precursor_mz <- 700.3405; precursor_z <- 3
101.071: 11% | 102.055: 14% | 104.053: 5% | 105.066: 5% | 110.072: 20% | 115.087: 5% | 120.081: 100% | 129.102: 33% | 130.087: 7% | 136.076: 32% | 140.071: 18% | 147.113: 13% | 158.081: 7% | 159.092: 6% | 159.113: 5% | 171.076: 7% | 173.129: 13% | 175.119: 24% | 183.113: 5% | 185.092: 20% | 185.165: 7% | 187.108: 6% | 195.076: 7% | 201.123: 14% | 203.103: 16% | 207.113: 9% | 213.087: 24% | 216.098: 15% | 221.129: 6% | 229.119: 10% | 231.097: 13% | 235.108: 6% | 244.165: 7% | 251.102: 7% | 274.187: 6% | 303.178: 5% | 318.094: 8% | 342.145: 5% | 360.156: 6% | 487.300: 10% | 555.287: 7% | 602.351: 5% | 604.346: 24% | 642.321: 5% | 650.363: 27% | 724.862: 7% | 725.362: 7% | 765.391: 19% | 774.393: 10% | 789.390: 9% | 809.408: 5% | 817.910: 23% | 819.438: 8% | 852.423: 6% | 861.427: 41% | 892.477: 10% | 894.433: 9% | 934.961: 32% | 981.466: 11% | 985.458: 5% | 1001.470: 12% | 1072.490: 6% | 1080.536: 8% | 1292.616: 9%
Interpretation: ETFSSVRPDVSEDYNVVR (confidence 0.99)
Elemental formula: C90H139N25O33 | Bond coverage: 14 of 17 | Order not fixed by the main ion series: E1-T2, P8-D9, N15-V16
Assigned peaks:
- a1+, 102.055
- imm F, 120.081
- imm Y, 136.076
- internal SV-CO, 159.113
- y1+, 175.119
- internal SV, 187.108
- a2+, 203.103
- internal FS-CO, 207.113
- b2-H2O+, 213.087
- b2+, 231.097
- internal FS, 235.108
- y2+, 274.187
- b3-H2O+, 360.156
- y4+, 487.300
- y5+, 650.363
- y12++, 724.862
- y12++ M+1, 725.362
- y6+, 765.391
- y13++, 774.393
- b7-H2O+, 789.390
- y14++, 817.910
- y15-H2O++, 852.423
- y15++, 861.427
- y7+, 894.433
- y16++, 934.961
- y8+, 981.466
- b9-H2O+, 1001.470
- y9+, 1080.536
- y11+, 1292.616

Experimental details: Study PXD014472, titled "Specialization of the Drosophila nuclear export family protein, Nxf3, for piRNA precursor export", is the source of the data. Biological source: Drosophila melanogaster. Conditions of this sample: strain: w1118; material: ovary; genotype: wild type (control); time: 3-5 days old; treatment: Nxf3 immunoprecipitation; extract: anti-Nxf3 immunoprecipitate, on-bead trypsin digest. Protein cleavage by trypsin. Fragmentation: HCD; instrument: Q Exactive HF.